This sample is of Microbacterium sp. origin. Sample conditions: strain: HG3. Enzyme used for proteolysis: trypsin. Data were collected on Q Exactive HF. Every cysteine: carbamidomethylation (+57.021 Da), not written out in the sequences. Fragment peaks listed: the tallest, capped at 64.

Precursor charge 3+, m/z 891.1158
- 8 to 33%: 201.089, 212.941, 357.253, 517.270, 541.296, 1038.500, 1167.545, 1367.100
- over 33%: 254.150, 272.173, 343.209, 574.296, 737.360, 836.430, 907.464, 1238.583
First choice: VTALSSISGTQFAAVAEMAVYGSSAPR
ID confidence: 90%
PTMs: none | Theoretical neutral mass: 2670.3323 Da | Bonds covered: 10 of 26 | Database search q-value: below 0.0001 | Neutral mass: 2670.326 Da | Order taken from the database: V1-V15, P26-R27
Peak identities: 574.296: y(6) | 737.360: y(7) | 272.173: y(2) | 1238.583: y(12) | 907.464: y(9) | 254.150: b(3)-H2O | 836.430: y(8) | 343.209: y(3) | 1167.545: y(11) | 1038.500: y(10) | 517.270: y(5) | 541.296: b(6)-H2O | 201.089: AE internal